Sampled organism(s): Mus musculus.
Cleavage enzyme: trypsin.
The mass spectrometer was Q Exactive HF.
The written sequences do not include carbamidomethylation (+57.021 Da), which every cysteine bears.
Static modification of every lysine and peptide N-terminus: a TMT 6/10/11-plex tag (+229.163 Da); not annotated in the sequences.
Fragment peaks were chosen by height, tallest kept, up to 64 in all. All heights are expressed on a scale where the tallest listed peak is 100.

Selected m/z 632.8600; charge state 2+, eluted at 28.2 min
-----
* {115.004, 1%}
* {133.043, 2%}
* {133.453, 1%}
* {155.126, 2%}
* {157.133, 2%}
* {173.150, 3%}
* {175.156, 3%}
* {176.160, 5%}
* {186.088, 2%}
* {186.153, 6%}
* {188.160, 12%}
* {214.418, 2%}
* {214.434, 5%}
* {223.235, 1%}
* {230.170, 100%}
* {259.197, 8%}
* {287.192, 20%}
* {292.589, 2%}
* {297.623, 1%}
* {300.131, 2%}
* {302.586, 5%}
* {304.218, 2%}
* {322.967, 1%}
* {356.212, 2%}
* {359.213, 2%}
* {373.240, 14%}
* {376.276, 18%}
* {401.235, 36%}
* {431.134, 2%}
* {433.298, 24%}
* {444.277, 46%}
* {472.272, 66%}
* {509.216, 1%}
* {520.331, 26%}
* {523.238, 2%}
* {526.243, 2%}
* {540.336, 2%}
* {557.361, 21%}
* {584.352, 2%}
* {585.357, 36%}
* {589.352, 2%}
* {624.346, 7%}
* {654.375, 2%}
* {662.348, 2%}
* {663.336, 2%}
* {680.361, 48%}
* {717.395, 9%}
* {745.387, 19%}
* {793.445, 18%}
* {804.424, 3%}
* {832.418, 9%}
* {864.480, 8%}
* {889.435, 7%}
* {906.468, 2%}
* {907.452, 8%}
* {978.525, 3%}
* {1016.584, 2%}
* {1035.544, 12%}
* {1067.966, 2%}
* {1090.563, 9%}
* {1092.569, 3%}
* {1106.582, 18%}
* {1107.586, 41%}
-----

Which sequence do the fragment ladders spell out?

Charge 2+ and m/z 632.8600 put the neutral mass of the precursor at 1263.705 Da.

Series: y; read from: C-terminus; start: water plus a proton (19.018):
y1 376.276: +357.258 = K(+229.16)
y2 433.298: +57.022 = G
y3 520.331: +87.033 = S
y4 680.361: +160.030 = C(+57.02)
y5 793.445: +113.084 = L/I
y6 864.480: +71.035 = A
y7 978.525: +114.045 = N
Gap from the last y ion to MH+: 286.19 = G with the terminal +229.16

Reading the b ions from the N-terminus, with a proton (1.007) as the start:
b1 287.192: +286.185 = G with the terminal +229.16
b2 401.235: +114.043 = N
b3 472.272: +71.037 = A
b4 585.357: +113.085 = L/I
b5 745.387: +160.030 = C(+57.02)
b6 832.418: +87.031 = S
b7 889.435: +57.017 = G
Subtracting water and the last b ion from MH+: 357.27 = K(+229.16)

Assigned peptide GNAICSGK, theoretical mass 1263.701 Da. The masses do not tell L from I, so that choice is not read from the ladders.

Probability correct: 99%
Fragment matches: 133.043 [imm C(cam)]; 186.088 [internal-NA]; 230.170 [tag ion]; 259.197 [a1]; 287.192 [b1]; 373.240 [a2]; 376.276 [y1]; 401.235 [b2]; 433.298 [y2]; 444.277 [a3]; 472.272 [b3]; 520.331 [y3]; 557.361 [a4]; 585.357 [b4]; 624.346 [precursor-NH3++]; 662.348 [y4-H2O]; 663.336 [y4-NH3]; 680.361 [y4]; 717.395 [a5]; 745.387 [b5]; 793.445 [y5]; 804.424 [a6]; 832.418 [b6]; 864.480 [y6]; 889.435 [b7]; 978.525 [y7]